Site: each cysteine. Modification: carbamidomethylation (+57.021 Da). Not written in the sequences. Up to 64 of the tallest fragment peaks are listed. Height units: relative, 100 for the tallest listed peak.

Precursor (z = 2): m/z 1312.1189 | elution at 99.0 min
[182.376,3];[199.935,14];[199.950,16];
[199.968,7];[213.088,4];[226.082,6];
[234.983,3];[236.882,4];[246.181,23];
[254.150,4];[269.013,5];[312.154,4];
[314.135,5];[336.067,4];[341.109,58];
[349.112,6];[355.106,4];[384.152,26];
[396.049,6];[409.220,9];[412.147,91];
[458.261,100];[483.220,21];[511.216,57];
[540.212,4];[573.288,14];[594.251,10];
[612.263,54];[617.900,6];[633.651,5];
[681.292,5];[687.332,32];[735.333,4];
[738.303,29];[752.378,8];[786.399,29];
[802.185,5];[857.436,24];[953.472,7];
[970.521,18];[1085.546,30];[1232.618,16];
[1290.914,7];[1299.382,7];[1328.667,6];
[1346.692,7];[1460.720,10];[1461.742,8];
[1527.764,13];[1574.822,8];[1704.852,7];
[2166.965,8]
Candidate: (pyro)-QNDAVTSGYMLDLFDLAVNDPDVK - 0.99
Monoisotopic mass: 2622.2159 Da
Precursor mass error: +2.8 ppm
Bonds covered: 16 of 23
Source protein: Signal peptide peptidase SppA (sppA, A0A0B7GW95)
Residues: 335-358
Order not fixed by the main ion series: Q1-N2, S7-Y9, M10-L11, D12-L13, P21-D22, V23-K24
Interpreted peaks: 246.181 -> y2, 458.261 -> y4, 573.288 -> y5, 687.332 -> y6, 786.399 -> y7, 857.436 -> y8, 970.521 -> y9, 1085.546 -> y10, 1232.618 -> y11, 1460.720 -> y13, 1704.852 -> y15, 226.082 -> b2, 341.109 -> b3, 412.147 -> b4, 511.216 -> b5, 612.263 -> b6, 1328.667 -> y12-17, 594.251 -> b6-18, 738.303 -> b8-18, 384.152 -> a4, 483.220 -> a5, 213.088 -> int. DP, 312.154 -> int. PDV

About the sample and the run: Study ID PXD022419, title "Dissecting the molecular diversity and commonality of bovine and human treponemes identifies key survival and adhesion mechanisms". The sample: organism: Treponema phagedenis; material: cell pellet. Proteolysis was carried out with trypsin. Analysis was carried out on Q Exactive.